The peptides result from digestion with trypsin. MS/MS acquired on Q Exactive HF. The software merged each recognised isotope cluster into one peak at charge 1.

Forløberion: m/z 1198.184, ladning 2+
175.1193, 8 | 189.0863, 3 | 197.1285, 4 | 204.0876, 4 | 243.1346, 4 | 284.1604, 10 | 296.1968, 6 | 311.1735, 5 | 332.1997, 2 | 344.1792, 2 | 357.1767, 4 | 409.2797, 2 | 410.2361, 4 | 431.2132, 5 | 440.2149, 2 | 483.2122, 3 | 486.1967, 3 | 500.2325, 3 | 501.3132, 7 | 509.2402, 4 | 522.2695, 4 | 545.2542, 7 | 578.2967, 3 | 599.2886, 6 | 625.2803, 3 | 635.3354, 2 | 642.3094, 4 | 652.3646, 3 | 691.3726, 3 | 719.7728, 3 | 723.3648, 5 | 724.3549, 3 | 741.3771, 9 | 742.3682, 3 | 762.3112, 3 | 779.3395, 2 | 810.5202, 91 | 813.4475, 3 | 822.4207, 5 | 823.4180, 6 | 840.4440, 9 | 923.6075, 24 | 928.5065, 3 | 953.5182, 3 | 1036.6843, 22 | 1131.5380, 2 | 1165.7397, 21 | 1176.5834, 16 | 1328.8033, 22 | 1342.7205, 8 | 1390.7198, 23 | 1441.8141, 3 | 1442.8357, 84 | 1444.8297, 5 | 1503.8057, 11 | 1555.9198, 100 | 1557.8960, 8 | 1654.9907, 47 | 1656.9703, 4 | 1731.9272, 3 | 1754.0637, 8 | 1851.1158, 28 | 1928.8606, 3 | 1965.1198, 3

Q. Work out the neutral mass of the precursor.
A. It is 2394.353 Da, since (m/z − 1.00728) × 2 gives that value.

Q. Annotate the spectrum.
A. y1 at 175.1193, y4 at 501.3132, y7 at 810.5202, y8 at 923.6075, y9 at 1036.6843, y10 at 1165.7397, y11 at 1328.8033, y12 at 1442.8357, y13 at 1555.9198, y14 at 1654.9907, y15 at 1754.0637, y16 at 1851.1158, y17 at 1965.1198, b2 at 189.0863, b4 at 431.2132, b5 at 545.2542, b6 at 642.3094, b7 at 741.3771, b8 at 840.4440, b9 at 953.5182, b3-H2O at 284.1604, b6-NH3 at 625.2803, b7-H2O at 723.3648, b7-NH3 at 724.3549, b8-NH3 at 823.4180, int PV at 197.1285, int IE at 243.1346, int PVV at 296.1968, int NPV at 311.1735, int TIE at 344.1792, int IEN at 357.1767, int PVVI at 409.2797, int NPVV at 410.2361, int ENPV at 440.2149

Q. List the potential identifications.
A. STIENPVVINYELLPLVNLVR [99%]

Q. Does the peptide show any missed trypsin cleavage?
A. None present.